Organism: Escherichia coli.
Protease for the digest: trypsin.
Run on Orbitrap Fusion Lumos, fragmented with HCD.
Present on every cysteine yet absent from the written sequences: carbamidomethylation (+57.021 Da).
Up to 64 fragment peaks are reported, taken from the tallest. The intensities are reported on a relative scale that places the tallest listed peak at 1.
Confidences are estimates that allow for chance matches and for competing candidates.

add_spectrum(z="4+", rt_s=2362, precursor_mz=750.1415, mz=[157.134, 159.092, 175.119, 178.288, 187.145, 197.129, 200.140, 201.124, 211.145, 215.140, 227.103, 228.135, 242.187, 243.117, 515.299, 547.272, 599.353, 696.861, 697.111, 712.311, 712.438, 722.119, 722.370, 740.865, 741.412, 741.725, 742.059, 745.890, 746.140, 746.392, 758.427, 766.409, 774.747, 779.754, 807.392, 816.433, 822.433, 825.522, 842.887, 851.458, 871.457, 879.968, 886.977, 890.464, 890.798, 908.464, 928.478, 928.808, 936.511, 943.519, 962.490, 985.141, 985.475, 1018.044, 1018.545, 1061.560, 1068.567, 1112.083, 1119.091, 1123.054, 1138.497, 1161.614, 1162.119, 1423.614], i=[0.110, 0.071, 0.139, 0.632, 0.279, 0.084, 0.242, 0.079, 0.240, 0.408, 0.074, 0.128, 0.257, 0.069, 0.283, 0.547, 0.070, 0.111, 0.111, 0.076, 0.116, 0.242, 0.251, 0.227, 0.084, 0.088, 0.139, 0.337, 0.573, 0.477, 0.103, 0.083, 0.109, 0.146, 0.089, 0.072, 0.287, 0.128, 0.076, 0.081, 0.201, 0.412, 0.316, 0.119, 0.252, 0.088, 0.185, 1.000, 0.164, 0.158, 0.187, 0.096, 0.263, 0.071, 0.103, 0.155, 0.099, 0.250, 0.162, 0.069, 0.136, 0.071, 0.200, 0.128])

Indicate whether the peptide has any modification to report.
Yes. Present: methylation on E6.

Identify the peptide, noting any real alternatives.
LTNGFE(+14.02)VTSYIGGEGHNLQEHSVILIR
P(correct): 85%
Close rivals: -

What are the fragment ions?
y1 175.119, a2 187.145, b2-H2O 197.129, b2 215.140, internal IGG 228.135, y20+++ 741.725, y20+++ isotope 742.059, precursor-NH3++++ 745.890, precursor-NH3++++ isotope 746.140, precursor-NH3++++ 2nd isotope 746.392, y13++ 758.427, y21+++ 774.747, y22+++ 822.433, y15++ 851.458, y23+++ 871.457, y16++ 879.968, y24+++ 890.464, y24+++ isotope 890.798, y25+++ 928.478, y17++ 936.511, y18++ 1018.044, y18++ isotope 1018.545, y19++ 1061.560, y20++ 1112.083, y21++ 1161.614

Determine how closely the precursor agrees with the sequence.
The deviation from the calculated m/z of 750.1412 is +0.4 ppm.